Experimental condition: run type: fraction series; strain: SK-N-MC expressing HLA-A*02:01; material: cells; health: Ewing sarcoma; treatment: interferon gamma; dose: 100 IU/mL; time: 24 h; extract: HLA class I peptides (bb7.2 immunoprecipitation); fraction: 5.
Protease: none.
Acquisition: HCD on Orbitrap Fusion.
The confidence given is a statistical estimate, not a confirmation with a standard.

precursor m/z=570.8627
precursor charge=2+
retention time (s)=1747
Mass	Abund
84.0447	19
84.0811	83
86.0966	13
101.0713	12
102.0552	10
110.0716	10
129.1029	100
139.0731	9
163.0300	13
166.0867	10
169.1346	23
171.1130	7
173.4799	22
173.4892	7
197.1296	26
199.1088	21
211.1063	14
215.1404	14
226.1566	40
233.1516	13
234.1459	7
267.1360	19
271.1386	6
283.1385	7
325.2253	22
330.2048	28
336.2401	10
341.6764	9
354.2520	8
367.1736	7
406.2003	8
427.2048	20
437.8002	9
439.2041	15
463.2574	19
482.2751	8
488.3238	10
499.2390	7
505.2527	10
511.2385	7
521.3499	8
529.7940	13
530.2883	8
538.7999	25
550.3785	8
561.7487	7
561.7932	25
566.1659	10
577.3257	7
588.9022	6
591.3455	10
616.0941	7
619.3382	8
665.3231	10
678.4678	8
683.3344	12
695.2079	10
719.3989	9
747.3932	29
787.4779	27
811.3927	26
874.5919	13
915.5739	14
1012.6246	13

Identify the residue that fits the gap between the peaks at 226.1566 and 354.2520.
The difference is 128.0954, which corresponds to lysine (K), residue mass 128.0950.

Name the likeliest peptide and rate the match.
  KPKPVKPVTF - 0.99

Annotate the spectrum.
166.09 = y1+ +F; 267.14 = y2+ +T; 463.26 = y4+ +PV; 787.48 = y7+ +PVK; 915.57 = y8+ +K; 1012.62 = y9+ +P; 226.16 = b2+ +KP; 354.25 = b3+ +K; 550.38 = b5+ +PV; 678.47 = b6+ +K; 874.59 = b8+ +PV; 437.80 = b8++; 488.32 = b9++ +T; 336.24 = b3-H2O+; 325.23 = int KPV; 521.35 = int PVKPV; 84.08 = imm K-NH3

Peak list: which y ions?
y1, y2, y4, y7, y8 and y9.

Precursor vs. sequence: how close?
The error is +3.7 ppm, given a calculated m/z of 570.8606.